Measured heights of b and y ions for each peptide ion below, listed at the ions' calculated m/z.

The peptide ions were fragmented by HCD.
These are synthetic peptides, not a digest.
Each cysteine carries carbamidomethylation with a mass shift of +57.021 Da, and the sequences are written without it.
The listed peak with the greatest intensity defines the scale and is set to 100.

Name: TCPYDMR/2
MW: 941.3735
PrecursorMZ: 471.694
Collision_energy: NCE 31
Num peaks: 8
175.119 4 y1
262.086 18 b2
306.159 41 y2
341.155 13 y5²⁺
421.186 6 y3
584.250 6 y4
681.302 100 y5
841.333 1 y6

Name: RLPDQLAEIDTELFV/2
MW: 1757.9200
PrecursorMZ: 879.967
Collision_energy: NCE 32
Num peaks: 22
118.086 2 y1
265.155 65 y2
270.192 16 b2
378.239 4 y3
397.730 13 b7²⁺
462.251 41 b8²⁺
482.272 23 b4
518.793 27 b9²⁺
576.306 15 b10²⁺
610.331 14 b5
626.830 39 b11²⁺
691.352 18 b12²⁺
723.415 28 b6
747.894 4 b13²⁺
794.452 38 b7
821.428 3 b14²⁺
923.495 100 b8
1036.579 47 b9
1151.605 42 b10
1252.653 13 b11
1381.696 87 b12
1494.780 36 b13

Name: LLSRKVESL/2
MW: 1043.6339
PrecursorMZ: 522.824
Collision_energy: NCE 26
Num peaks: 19
132.102 10 y1
219.134 40 y2
227.175 26 b2
348.177 10 y3
349.240 5 b6²⁺
409.740 14 y7²⁺
413.761 39 b7²⁺
447.245 1 y4
457.277 52 b8²⁺
466.282 100 y8²⁺
470.309 4 b4
575.340 3 y5
598.404 10 b5
697.472 34 b6
731.441 3 y6
818.473 56 y7
826.515 48 b7
913.547 6 b8
931.557 17 y8

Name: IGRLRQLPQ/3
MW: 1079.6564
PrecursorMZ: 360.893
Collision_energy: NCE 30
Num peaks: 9
147.076 15 y1
244.129 12 y2
298.703 22 b5²⁺
362.732 100 b6²⁺
419.275 94 b7²⁺
467.801 4 b8²⁺
484.293 16 y8²⁺
596.399 2 b5
724.458 2 b6

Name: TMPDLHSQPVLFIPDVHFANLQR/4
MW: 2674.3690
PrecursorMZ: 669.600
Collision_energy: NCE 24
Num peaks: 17
233.095 19 b2
443.238 3 y7²⁺
492.772 10 y8²⁺
589.330 4 y15³⁺
598.812 31 y10²⁺
601.342 3 y5
655.354 6 y11²⁺
706.713 1 y18³⁺
728.888 10 y12²⁺
744.408 7 y19³⁺
748.410 4 y6
785.430 14 y13²⁺
815.101 100 y21³⁺
883.491 6 y15²⁺
885.469 3 y7
991.036 1 y17²⁺
1196.617 10 y10

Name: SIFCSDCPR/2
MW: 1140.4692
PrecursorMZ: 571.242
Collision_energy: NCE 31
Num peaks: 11
175.119 3 y1
201.123 30 b2
272.172 9 y2
348.192 6 b3
397.650 12 y6²⁺
432.202 24 y3
471.184 18 y7²⁺
547.229 13 y4
634.261 83 y5
794.292 74 y6
941.360 100 y7

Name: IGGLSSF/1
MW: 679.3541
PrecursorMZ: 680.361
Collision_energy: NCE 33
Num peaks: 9
166.086 18 y1
171.113 18 b2
228.134 100 b3
253.118 18 y2
340.150 13 y3
341.218 13 b4
428.250 8 b5
515.282 3 b6
567.277 4 y6

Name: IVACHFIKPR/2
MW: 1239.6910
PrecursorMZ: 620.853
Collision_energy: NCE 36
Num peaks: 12
175.119 68 y1
213.160 26 b2
272.172 39 y2
399.243 60 y6²⁺
400.267 26 y3
479.258 28 y7²⁺
513.351 53 y4
564.311 34 y9²⁺
660.419 79 y5
797.478 66 y6
957.509 32 y7
1028.546 100 y8